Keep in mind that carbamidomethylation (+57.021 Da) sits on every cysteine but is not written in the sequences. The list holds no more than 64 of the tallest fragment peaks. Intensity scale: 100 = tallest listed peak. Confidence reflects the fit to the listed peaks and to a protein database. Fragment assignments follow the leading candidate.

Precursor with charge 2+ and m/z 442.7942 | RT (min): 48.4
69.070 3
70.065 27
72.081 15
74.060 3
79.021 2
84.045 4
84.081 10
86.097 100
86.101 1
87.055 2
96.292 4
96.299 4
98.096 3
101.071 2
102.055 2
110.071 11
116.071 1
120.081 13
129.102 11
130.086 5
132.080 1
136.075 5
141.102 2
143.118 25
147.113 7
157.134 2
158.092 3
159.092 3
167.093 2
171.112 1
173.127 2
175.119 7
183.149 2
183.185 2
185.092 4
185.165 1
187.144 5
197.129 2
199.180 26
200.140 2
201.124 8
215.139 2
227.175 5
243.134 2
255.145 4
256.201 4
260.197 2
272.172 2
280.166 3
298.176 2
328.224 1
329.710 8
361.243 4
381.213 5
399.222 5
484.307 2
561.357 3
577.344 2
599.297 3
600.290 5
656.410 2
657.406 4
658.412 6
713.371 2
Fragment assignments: [(86.097, "imm(L/I)"), (70.065, "imm(P)"), (199.180, "a2"), (129.102, "y1-H2O"), (84.081, "imm(K-NH3)"), (201.124, "SI internal"), (329.710, "y6²⁺"), (147.113, "y1"), (658.412, "y6"), (227.175, "b2"), (187.144, "IT-CO internal"), (399.222, "PSIT internal"), (130.086, "y1-NH3"), (185.092, "PS internal"), (361.243, "y3"), (561.357, "y5"), (74.060, "imm(T)"), (280.166, "LPS-H2O internal"), (215.139, "IT internal"), (260.197, "y2"), (197.129, "IT-H2O internal"), (298.176, "LPS internal"), (173.127, "SI-CO internal"), (328.224, "ITL internal")]
Top hit: ILPSITLK, probability 95%
Monoisotopic mass: 883.5743 Da
Error: -0.5 ppm
Matched intensity: 61%
Backbone bonds with an ion: 5 of 7
Protein's organism: Escherichia coli
Precursor neutral mass: 883.574 Da
Order not shown by the fragments: S4-I5

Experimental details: Sample organism: Escherichia coli. The protein sample was treated with trypsin for digestion. Instrument: Q Exactive (fragmentation by HCD).